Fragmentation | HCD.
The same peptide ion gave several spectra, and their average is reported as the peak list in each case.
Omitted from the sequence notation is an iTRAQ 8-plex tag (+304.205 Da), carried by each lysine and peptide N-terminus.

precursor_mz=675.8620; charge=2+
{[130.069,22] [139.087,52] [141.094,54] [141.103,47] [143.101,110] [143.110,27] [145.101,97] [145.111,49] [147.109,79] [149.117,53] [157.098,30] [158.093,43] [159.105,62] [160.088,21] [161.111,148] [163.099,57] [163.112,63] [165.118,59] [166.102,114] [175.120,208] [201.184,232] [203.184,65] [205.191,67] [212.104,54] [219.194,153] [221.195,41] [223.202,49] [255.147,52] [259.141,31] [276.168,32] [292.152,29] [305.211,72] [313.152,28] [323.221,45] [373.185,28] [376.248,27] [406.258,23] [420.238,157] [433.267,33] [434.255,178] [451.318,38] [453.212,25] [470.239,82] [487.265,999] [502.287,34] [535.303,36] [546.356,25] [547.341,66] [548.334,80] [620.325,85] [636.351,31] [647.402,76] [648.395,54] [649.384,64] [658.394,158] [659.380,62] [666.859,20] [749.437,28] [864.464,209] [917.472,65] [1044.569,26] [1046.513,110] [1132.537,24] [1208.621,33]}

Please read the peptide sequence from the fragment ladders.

Given a precursor m/z of 675.8620 and a charge of 2+, the neutral mass equals 1349.709 Da.

y-ion series, C-terminus onward, starting at 19.018 (water plus a proton):
y1 175.120: +156.102 = R
y2 276.168: +101.048 = T
y4 487.265: +211.097 = a gap, perhaps N + P
y? 917.472: +430.207 = an open gap
Going from the last y ion to the whole peptide (MH+): 433.24 = E with the terminal +304.21

Here is the b series, read from the N-terminus and starting from a proton (1.007):
b1 434.255: +433.248 = E with the terminal +304.21
b2 535.303: +101.048 = T
b3 636.351: +101.048 = T
b4 749.437: +113.086 = L/I
b5 864.464: +115.027 = D

Result: ETTLD<211.097>TR, incomplete where a mass is shown. Each L may be isoleucine.

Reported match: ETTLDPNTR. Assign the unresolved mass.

PN weighs 211.096, for the gap of 211.097.
Its calculated mass is 1349.709 Da, and the precursor gives 1349.709.

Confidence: confident
Fragment annotation: y1-NH3 = 158.09 | y1 = 175.12 | y2-NH3 = 259.14 | y2 = 276.17 | tag ion = 305.21 | internal-PNT = 313.15 | y3-NH3 = 373.19 | a1 = 406.26 | b1 = 434.26 | y4-NH3 = 470.24 | y4 = 487.27 | b2 = 535.30 | b3 = 636.35 | precursor-H2O^2 = 666.86 | b4 = 749.44 | b5 = 864.46 | y8 = 917.47